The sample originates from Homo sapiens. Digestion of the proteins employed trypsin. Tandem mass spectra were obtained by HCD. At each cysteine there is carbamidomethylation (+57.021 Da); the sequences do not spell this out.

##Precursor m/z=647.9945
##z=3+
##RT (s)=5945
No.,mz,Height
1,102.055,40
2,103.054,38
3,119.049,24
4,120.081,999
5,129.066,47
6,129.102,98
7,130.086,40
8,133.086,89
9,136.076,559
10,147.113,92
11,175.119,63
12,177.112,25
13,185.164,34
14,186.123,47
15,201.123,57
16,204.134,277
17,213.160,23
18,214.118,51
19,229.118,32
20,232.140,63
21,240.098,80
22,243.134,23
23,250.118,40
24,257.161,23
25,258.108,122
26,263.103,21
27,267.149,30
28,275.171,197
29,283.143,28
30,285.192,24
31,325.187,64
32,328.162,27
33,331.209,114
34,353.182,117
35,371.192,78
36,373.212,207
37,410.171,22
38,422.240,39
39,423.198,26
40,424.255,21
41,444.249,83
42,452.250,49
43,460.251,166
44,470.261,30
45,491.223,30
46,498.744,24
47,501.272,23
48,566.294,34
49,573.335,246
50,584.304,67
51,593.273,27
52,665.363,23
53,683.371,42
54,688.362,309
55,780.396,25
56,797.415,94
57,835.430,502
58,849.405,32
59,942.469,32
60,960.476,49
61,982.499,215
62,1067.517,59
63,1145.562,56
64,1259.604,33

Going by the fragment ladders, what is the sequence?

The precursor's neutral mass is 1940.962 Da, given m/z 647.9945 and charge 3+.

y series read C-terminus first; origin at water plus a proton (19.018):
y1 175.119: +156.101 = R
y2 232.140: +57.021 = G
y3 331.209: +99.069 = V
y4 460.251: +129.042 = E
y5 573.335: +113.084 = L/I
y6 688.362: +115.027 = D
y7 835.430: +147.068 = F
y8 982.499: +147.069 = F
y9 1145.562: +163.063 = Y
y10 1259.604: +114.042 = N
Delta mass, final y ion to intact peptide (MH+): 682.36 = an unread stretch

b series, read from the N-terminus, beginning at a proton (1.007):
b2 258.108: +257.101 = a gap (could be A + W, or C(+57.02) + P, or E + Q, in either order)
b3 371.192: +113.084 = L/I
b4 470.261: +99.069 = V
b 584.304: +114.043 = perhaps N, or G + G
b 683.371: +99.067 = V
b 797.415: +114.044 = N
b 960.476: +163.061 = Y

That gives <gap 257.101>LV<gap 114.043>VNYFFDLEVGR; these steps do not settle the rest. L stands for leucine or isoleucine, which have the same mass.

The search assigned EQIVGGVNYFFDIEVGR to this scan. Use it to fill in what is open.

- EQ: calculated 257.101, observed 257.101
- GG: calculated 114.043, observed 114.043
Total: 1940.963 Da calculated, 1940.962 Da from the precursor.

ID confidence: confident
Annotated peaks: a(1) 102.06, Imm-F 120.08, Imm-Y 136.08, y(1) 175.12, int(IV-CO) 185.16, int(VN-CO) 186.12, int(DI-CO) 201.12, int(IV) 213.16, int(VN) 214.12, int(DI) 229.12, y(2) 232.14, b(2)-H2O 240.10, int(IE) 243.13, b(2) 258.11, int(FD) 263.10, int(GGVN) 328.16, y(3) 331.21, b(3)-H2O 353.18, b(3) 371.19, int(FFD) 410.17, b(4)-H2O 452.25, y(4) 460.25, b(4) 470.26, b(6)-H2O 566.29, y(5) 573.34, b(6) 584.30, b(7)-H2O 665.36, b(7) 683.37, y(6) 688.36, b(8) 797.42, y(7) 835.43, b(9)-H2O 942.47, b(9) 960.48, y(8) 982.50, y(9) 1145.56, y(10) 1259.60